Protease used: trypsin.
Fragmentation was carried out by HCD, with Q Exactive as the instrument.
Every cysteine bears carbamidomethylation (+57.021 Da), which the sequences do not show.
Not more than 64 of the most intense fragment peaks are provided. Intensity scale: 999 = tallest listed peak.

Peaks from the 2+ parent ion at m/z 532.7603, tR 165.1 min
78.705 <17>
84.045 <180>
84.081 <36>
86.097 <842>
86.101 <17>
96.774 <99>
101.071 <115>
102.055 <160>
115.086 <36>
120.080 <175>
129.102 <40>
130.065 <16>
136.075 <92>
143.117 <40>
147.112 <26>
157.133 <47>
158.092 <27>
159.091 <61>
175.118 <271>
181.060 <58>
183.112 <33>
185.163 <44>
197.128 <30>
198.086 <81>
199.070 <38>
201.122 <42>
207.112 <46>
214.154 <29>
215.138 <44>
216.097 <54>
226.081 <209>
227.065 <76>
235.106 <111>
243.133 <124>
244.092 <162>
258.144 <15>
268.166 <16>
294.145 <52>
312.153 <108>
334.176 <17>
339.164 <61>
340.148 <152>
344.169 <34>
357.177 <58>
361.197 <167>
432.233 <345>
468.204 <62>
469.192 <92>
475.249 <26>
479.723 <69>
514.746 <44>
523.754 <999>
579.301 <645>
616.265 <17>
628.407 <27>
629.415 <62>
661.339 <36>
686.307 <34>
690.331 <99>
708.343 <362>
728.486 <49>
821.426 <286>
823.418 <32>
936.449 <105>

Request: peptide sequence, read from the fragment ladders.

Precursor (2+) at m/z 532.7603: neutral mass 1063.506 Da.

y ladder, read from the C-terminal end, beginning with water plus a proton (19.018):
y1 175.118: +156.100 = R
y2 361.197: +186.079 = W
y3 432.233: +71.036 = A
y4 579.301: +147.068 = F
y5 708.343: +129.042 = E
y6 821.426: +113.083 = L/I
y7 936.449: +115.023 = D
Last y ion to whole peptide (MH+): 128.06 = Q

b series read N-terminus first; origin at a proton (1.007):
b2 244.092: +243.085 = a mass that would fit D + Q, or E + N, or G + W
b3 357.177: +113.085 = L/I

The match is QDLEFAWR (calculated mass 1063.509 Da). Telling L from I takes more than these masses.

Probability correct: 99%
Ions assigned: 84.045 [immonium E-H2O]; 86.097 [immonium L/I]; 101.071 [a1]; 102.055 [immonium E]; 120.080 [immonium F]; 158.092 [y1-NH3]; 159.091 [immonium W]; 175.118 [y1]; 215.138 [int(LE-CO)]; 216.097 [a2]; 226.081 [b2-H2O]; 227.065 [b2-NH3]; 243.133 [int(LE)]; 244.092 [b2]; 339.164 [b3-H2O]; 340.148 [b3-NH3]; 344.169 [y2-NH3]; 357.177 [b3]; 361.197 [y2]; 432.233 [y3]; 468.204 [b4-H2O]; 469.192 [b4-NH3]; 523.754 [prec-H2O 2+]; 579.301 [y4]; 616.265 [b5-NH3]; 686.307 [b6-H2O]; 690.331 [y5-H2O]; 708.343 [y5]; 821.426 [y6]; 936.449 [y7]